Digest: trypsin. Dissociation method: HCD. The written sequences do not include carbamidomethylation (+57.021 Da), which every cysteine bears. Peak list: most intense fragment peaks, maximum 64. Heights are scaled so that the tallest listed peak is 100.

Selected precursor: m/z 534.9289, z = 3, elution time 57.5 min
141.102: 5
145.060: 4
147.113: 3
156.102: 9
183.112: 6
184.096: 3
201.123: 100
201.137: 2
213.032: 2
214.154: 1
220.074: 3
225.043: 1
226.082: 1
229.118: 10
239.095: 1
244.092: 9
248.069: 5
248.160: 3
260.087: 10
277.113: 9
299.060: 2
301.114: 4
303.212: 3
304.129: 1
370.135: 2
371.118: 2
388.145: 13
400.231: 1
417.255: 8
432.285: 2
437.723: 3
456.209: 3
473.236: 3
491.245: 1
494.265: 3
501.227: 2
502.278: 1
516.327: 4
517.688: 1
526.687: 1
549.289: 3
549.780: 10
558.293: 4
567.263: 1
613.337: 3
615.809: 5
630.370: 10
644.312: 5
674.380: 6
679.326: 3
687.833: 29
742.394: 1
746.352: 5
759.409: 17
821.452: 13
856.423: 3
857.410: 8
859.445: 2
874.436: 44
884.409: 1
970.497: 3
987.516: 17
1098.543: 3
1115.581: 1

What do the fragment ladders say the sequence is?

The 3+ precursor at m/z 534.9289 corresponds to a neutral mass of 1601.765 Da.

y series, C-terminal residue first, counted from water plus a proton (19.018):
y1 147.113: +128.095 = K
y2 303.212: +156.099 = R
y3 417.255: +114.043 = N
y4 516.327: +99.072 = V
y5 630.370: +114.043 = N
y6 759.409: +129.039 = E
y7 874.436: +115.027 = D
y8 987.516: +113.080 = L/I
y9 1115.581: +128.065 = Q
From the final y ion to the full peptide (MH+): 487.19 = an unassigned stretch

Putting the steps together: [487.19]QLDENVNRK. This is not a full sequence. Any L could be I.

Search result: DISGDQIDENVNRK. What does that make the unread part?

487.19 Da is DISGD, whose residues add up to 487.191.
Calculated mass 1601.765 Da; observed 1601.765 Da.

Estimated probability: 99%
Fragment assignments: 201.123 a2, 874.436 y7, 687.833 y12++, 987.516 y8, 759.409 y6, 388.145 int(SGDQ), 630.370 y5, 229.118 b2, 260.087 int(SGD), 549.780 y9-NH3++, 244.092 int(DQ), 417.255 y3, 857.410 y7-NH3, 644.312 y11++, 615.809 y10++, 145.060 int(SG), 301.114 int(GDQ), 516.327 y4, 558.293 y9++, 549.289 y9-H2O++, 679.326 y12-NH3++, 856.423 y7-H2O, 494.265 y8++, 1098.543 y9-NH3, 303.212 y2, 437.723 y7++, 970.497 y8-NH3, 613.337 y5-NH3, 147.113 y1, 1115.581 y9, 400.231 y3-NH3